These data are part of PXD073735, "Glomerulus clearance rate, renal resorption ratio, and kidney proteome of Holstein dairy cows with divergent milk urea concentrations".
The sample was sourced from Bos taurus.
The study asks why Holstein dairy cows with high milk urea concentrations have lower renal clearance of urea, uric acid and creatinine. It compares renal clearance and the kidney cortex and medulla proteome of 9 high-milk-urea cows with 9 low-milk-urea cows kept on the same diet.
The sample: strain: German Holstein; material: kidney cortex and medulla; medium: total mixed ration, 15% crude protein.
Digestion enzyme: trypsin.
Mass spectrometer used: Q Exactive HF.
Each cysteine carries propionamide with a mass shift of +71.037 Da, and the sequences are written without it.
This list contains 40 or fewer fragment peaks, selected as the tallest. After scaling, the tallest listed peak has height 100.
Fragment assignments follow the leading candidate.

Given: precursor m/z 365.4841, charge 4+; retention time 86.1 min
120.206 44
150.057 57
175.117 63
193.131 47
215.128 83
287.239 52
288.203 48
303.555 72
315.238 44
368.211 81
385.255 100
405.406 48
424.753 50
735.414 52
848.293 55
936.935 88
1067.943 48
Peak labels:
175.117: y1
193.131: y3^2
288.203: y2
368.211: b6^2
385.255: y3
424.753: b7^2
735.414: b6
Suggested sequence: KNEILHLILPLR
Conf.: probable
Other contenders: nothing close
PTMs: none
Molecular formula: C68H119N19O16
Matched intensity: 43%
Cleavages seen: 5 of 11